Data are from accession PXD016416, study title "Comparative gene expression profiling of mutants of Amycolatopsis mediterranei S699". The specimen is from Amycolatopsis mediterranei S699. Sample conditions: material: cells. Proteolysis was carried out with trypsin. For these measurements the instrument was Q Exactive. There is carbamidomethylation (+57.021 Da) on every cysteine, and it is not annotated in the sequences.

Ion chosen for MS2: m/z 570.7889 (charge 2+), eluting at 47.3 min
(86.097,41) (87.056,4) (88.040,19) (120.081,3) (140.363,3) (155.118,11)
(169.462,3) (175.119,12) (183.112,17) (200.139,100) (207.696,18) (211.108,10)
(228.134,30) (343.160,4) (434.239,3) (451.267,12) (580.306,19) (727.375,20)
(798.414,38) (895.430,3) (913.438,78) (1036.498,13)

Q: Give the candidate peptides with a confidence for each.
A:
* NLDAFEYLR (99%)

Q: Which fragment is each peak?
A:
m/z 200.139: a2
m/z 913.438: y7
m/z 86.097: imm. L/I
m/z 798.414: y6
m/z 228.134: b2
m/z 727.375: y5
m/z 580.306: y4
m/z 88.040: imm. D
m/z 175.119: y1
m/z 451.267: y3
m/z 211.108: b2-NH3
m/z 343.160: b3
m/z 87.056: a1
m/z 120.081: imm. F
m/z 895.430: y7-H2O
m/z 434.239: y3-NH3